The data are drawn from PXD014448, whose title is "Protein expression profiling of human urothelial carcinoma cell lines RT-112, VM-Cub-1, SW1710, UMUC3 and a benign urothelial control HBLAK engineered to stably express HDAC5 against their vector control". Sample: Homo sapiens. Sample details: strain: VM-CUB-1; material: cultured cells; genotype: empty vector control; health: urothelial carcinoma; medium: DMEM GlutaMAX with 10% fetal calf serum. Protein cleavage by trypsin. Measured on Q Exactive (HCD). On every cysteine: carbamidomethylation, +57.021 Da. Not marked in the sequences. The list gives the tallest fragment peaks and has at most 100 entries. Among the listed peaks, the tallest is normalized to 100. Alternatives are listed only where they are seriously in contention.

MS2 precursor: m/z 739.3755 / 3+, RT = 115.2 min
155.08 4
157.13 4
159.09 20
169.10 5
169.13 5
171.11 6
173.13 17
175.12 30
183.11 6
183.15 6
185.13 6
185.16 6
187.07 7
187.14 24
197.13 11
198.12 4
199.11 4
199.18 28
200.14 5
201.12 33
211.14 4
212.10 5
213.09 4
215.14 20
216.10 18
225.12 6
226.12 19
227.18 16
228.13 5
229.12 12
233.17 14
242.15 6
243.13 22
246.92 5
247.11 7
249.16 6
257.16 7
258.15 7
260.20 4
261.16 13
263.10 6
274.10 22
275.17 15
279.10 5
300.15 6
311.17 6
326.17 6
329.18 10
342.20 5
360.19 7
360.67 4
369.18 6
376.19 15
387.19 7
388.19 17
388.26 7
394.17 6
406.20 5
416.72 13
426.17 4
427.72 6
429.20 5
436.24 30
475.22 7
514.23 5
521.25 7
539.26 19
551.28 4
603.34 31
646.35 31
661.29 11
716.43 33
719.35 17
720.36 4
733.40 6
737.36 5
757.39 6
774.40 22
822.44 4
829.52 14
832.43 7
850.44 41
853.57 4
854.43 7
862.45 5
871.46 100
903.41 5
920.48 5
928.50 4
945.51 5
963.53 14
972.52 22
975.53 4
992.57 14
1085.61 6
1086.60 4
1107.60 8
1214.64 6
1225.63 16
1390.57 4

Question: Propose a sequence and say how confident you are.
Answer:
1. [-17.0265]-QYLSGELEVELTPQGTLAER, probability 99%

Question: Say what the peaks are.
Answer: y1 at 175.12 | a2 at 247.11 | internal-LSG at 258.15 | internal-GEL at 300.15 | internal-LEV at 342.20 | a3 at 360.19 | internal-LSGE at 387.19 | b3 at 388.19 | y8-NH3^2 at 427.72 | internal-GELE at 429.20 | y8^2 at 436.24 | b4 at 475.22 | b5-H2O at 514.23 | y6 at 646.35 | b6 at 661.29 | y7-NH3 at 757.39 | y7 at 774.40 | y8-NH3 at 854.43 | y16-H2O^2 at 862.45 | y8 at 871.46 | b8 at 903.41 | y9 at 972.52 | y10 at 1085.61 | y11 at 1214.64

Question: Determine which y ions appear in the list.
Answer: y1, y6, y7, y8, y9, y10 and y11.